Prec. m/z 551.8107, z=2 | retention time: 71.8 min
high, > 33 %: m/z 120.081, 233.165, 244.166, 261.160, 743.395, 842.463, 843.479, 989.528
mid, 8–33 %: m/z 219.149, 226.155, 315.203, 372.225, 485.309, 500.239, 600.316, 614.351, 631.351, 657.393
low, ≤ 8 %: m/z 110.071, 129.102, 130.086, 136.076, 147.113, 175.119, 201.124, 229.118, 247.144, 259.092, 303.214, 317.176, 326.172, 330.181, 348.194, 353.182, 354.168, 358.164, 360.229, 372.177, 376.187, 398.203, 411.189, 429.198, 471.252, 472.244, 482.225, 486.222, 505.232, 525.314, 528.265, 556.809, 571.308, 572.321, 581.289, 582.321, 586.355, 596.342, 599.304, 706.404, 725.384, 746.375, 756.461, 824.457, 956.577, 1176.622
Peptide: IFVEELGAPK (prob. 99%)
Mods: none; Elemental formula: C52H83N11O15; Mass error: -0.1 ppm; Share of listed intensity explained: 78%; Bond coverage: 9 of 9; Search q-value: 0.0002; Protein: phosphoglucomutase (alpha-D-glucose-1,6-bisphosphate-dependent) (g.40276, A0A1B6GLN0); Residues: 236-245; Neutral mass: 1101.607 Da
Matched peaks: 233.17 [a2+], 842.46 [y8+], 244.17 [y2+], 743.40 [y7+], 261.16 [b2+], 120.08 [imm(F)], 989.53 [y9+], 614.35 [y6+], 372.23 [y4+], 485.31 [y5+], 315.20 [y3+], 219.15 [FV-CO internal], 226.16 [y2-H2O+], 147.11 [y1+], 725.38 [y7-H2O+], 129.10 [y1-H2O+], 229.12 [VE internal], 358.16 [VEE internal], 201.12 [VE-CO internal], 247.14 [FV internal], 596.34 [y6-H2O+], 259.09 [EE internal], 429.20 [EELG internal], 372.18 [EEL internal], 824.46 [y8-H2O+], 505.23 [FVEE internal], 130.09 [y1-NH3+], 354.17 [EEL-H2O internal], 360.23 [b3+], 376.19 [FVE internal]
Probably co-isolated: FLSVAGTIAPK, 2+, precursor 552.33. Ions: 348.19 [b3+], 586.36 [y6+], 657.39 [y7+], 756.46 [y8+], 956.58 [y10+]

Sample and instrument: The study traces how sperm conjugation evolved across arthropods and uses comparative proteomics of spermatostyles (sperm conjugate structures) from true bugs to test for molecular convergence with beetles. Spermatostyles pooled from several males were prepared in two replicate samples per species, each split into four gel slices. Recorded for this sample: organism: Cuerna striata; material: spermatostyles (pooled from several males); extract: SDS-PAGE gel slice, in-gel tryptic digest; fraction: gel slice 3. For digestion, trypsin was used. Analysis was carried out on Orbitrap Fusion Lumos.